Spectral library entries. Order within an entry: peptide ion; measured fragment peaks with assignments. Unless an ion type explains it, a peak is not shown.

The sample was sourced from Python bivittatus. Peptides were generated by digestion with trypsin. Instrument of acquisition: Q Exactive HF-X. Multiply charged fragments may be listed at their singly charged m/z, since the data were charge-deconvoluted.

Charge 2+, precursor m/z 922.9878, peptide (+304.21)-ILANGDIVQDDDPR
158.092,12 y1-17
175.119,91 y1
254.161,15 y2-18
255.145,48 y2-17
272.171,1000 y2
305.214,57 intact tag
387.199,11 y3
390.303,54 a1
418.298,118 b1
502.225,13 y4
531.382,56 b2
602.419,39 b3
716.463,25 b4
888.510,75 b6
957.463,33 y8
1001.594,44 b7
1100.662,39 b8
1243.553,13 y11
1314.589,21 y12
1343.747,20 b10
1427.673,34 y13
1458.773,16 b11
1556.772,13 b12-17
1573.802,132 b12
1844.960,177 p
Posterior probability: 0.99

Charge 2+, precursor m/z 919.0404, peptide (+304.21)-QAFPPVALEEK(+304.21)
120.081,216 immonium F
305.214,340 intact tag
405.278,86 a1
433.273,466 b1
451.320,471 y1
504.310,503 b2
580.362,135 y2
623.385,293 a3
651.379,820 b3
709.405,97 y3
822.488,101 y4
893.526,159 y5
1089.647,158 y7
1186.701,1000 y8
1333.765,82 y9
1837.073,590 p
Posterior probability: 0.99